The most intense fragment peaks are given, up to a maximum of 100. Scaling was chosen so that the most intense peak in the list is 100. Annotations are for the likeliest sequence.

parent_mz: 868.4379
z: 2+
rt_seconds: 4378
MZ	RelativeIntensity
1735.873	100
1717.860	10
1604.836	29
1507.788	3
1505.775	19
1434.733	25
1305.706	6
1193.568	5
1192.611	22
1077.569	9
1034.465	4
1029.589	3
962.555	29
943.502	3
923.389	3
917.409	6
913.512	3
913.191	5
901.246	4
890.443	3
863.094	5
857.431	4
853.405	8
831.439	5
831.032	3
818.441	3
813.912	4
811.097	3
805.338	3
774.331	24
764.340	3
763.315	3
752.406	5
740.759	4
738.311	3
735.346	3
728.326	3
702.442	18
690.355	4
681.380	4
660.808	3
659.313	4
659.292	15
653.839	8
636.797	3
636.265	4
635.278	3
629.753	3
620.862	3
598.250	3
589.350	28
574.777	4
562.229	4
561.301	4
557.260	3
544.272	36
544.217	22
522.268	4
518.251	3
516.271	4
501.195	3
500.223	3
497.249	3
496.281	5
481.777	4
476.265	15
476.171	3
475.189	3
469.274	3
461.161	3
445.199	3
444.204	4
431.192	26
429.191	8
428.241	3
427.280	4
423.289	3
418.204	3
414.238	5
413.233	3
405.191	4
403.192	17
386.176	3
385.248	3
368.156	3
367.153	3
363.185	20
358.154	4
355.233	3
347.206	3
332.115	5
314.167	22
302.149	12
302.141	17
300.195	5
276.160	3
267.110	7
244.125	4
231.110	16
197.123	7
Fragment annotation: 363.19 y3; 476.27 y4; 589.35 y5; 702.44 y6; 962.56 y8; 481.78 y8 2+; 1077.57 y9; 1192.61 y10; 1305.71 y11; 1604.84 y14; 431.19 b4; 544.27 b5; 659.31 b6; 774.33 b7; 1034.47 b9; 244.13 y2-H2O; 1735.87 parent
Best hit: MEAVLDDPYILITDK
Probability: 0.99
Formula: C78H126N16O26S; Observed mass: 1734.861 Da

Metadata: Digestion: trypsin.